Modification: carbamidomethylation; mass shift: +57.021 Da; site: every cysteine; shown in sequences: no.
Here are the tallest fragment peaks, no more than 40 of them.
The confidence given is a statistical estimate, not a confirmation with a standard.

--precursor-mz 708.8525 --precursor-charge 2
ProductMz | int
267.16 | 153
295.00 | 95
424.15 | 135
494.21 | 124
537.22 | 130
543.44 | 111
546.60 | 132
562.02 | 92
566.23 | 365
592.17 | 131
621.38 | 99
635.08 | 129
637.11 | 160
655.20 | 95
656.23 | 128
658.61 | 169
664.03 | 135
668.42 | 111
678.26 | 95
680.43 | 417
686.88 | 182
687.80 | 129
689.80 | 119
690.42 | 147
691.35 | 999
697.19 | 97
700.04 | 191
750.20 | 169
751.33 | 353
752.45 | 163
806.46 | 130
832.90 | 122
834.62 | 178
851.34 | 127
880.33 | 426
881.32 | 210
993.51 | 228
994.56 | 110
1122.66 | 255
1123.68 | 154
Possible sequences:
  FFELEANPFFR	almost certain, 99%
Modifications: none | Chemical formula: C70H93N15O17 | Mass error: +2.2 ppm | Share of listed intensity explained: 48% | Backbone bonds with an ion: 6 of 10 | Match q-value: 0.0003 | Source protein: Protein RETICULATA-RELATED 4, chloroplastic-like (KP509_29G029100, A0A8T2R7Z9) | Location: 166-176 | Protein's organism: Ceratopteris richardii | Residues the ladder does not order: P8-R11
Identified fragments:
mz,ion
566.23,y4
680.43,y5
751.33,y6
880.33,y7
993.51,y8
1122.66,y9
562.02,y9++
295.00,b2
424.15,b3
537.22,b4
851.34,b7
267.16,a2
700.04,p-H2O++
752.45,y6 13C
881.32,y7 13C
994.56,y8 13C
1123.68,y9 13C

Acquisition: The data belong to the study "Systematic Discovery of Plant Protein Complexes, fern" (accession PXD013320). Sample origin: Ceratopteris richardii. Sample details: run type: fraction series; material: frond extract; extract: native extract, size exclusion chromatography. Proteolysis was carried out with trypsin. Spectra from Orbitrap Fusion. Fragment masses are of low resolution, good to about 0.5 m/z.